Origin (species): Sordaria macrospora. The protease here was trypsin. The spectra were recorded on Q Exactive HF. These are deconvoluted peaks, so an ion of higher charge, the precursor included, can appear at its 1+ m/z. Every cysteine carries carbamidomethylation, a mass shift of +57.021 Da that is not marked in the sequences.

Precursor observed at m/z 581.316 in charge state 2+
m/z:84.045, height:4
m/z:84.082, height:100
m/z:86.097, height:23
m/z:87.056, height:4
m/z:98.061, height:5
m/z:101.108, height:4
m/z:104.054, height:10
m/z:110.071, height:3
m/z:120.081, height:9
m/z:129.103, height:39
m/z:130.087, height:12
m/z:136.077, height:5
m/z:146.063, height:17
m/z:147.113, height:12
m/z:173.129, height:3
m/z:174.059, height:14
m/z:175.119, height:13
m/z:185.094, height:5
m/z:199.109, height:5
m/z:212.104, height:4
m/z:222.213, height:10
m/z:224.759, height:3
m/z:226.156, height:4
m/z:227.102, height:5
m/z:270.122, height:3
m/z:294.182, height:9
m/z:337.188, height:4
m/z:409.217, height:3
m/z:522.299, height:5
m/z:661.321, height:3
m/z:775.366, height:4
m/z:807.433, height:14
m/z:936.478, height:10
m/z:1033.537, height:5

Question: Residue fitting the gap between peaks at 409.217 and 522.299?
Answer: Spacing 113.082 -> leucine or isoleucine (L/I), residue mass 113.084.

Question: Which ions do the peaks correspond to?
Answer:
imm. K-NH3: 84.082
imm. L/I: 86.097
y7: 807.433
y1: 175.119
y8: 936.478
y9: 1033.537
imm. Y: 136.077
y4: 522.299
b2: 226.156
imm. E-H2O: 84.045
b3-H2O: 337.188
a1: 101.108
y3: 409.217

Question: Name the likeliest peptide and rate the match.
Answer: KPEGLDLYAR
Confidence: firm, 99%

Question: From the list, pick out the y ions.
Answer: y1, y3, y4, y7, y8 and y9.

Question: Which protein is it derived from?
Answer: Mitochondrial phosphate carrier protein (SMACR_01187, A0A8S8ZVT5), residues 15 to 24.

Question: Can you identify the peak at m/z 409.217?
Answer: For m/z 409.217, the assignment is y3: the last 3 residues (YAR), charge 1+.

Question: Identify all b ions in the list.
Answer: b2.